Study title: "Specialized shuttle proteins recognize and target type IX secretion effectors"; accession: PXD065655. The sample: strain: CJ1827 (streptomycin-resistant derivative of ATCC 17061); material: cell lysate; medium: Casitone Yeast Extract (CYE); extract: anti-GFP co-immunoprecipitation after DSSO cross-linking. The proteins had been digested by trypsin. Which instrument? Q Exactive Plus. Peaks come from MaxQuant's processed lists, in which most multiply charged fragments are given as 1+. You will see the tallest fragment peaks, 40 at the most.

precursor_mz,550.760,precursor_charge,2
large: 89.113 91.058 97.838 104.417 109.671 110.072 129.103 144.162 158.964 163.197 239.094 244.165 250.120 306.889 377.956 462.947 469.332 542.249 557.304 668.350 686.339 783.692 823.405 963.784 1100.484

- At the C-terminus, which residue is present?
  Lysine, i.e. K.

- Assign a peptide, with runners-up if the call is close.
  NYHEGQQPK, secure, 99%

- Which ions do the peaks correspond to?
  Imm-H 110.07 | y1-H2O 129.10 | y2 244.17 | a2 250.12 | parent-NH3++ 542.25 | y5 557.30 | y6 686.34 | y7 823.41

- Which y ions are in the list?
  y2, y5, y6 and y7.

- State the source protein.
  Chromosome partitioning protein, ParB family (SAMN05444388_103186, A0A1M7DPR8), residues 232 to 240.